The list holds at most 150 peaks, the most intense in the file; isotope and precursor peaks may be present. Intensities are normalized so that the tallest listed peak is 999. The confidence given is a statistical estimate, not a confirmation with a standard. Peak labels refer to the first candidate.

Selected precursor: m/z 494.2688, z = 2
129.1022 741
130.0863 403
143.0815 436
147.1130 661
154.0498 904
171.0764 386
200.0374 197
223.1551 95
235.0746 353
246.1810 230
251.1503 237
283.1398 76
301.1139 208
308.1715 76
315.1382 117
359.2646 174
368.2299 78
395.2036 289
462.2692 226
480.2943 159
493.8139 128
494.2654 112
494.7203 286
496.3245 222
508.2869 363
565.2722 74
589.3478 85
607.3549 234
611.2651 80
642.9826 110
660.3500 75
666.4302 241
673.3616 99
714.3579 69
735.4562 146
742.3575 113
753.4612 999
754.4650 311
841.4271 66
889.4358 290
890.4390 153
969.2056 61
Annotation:
147.11	y1
246.18	y2
359.26	y3
496.32	y4
666.43	y6
753.46	y7
235.07	b2
315.14	b6++
742.36	b7
841.43	b8
129.10	y1-H2O
130.09	y1-NH3
735.46	y7-H2O
368.23	y7-H2O++
171.08	b2-CH4SO
565.27	b6-CH4SO
611.27	b6-H2O
714.36	a7
462.27	p-CH4SO++
494.27	p++
223.16	int LH-CO
251.15	int LH
308.17	int GLH
395.20	int SGLH
754.47	y7 isotope
Candidates:
  SM(ox)SGLHLVK | secure, 99%
Modifications: oxidation on M2
Calculated monoisotopic mass: 986.5219 Da
Precursor error: +1.2 ppm
Intensity explained: 63%
Bond coverage: 6 of 8
Peptide ends: one end was not made by the enzyme
Order not fixed by the main ion series: S1-M2, G4-L5

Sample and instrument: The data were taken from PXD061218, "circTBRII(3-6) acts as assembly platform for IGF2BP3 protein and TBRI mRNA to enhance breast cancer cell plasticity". Taxon: Homo sapiens. Experimental condition: strain: MDA-MB-231; material: cell lysate; extract: RNA pull-down with biotinylated antisense probe, on-bead tryptic digest. enzyme=trypsin. Note that the data were acquired on Orbitrap Exploris 480 with HCD fragmentation.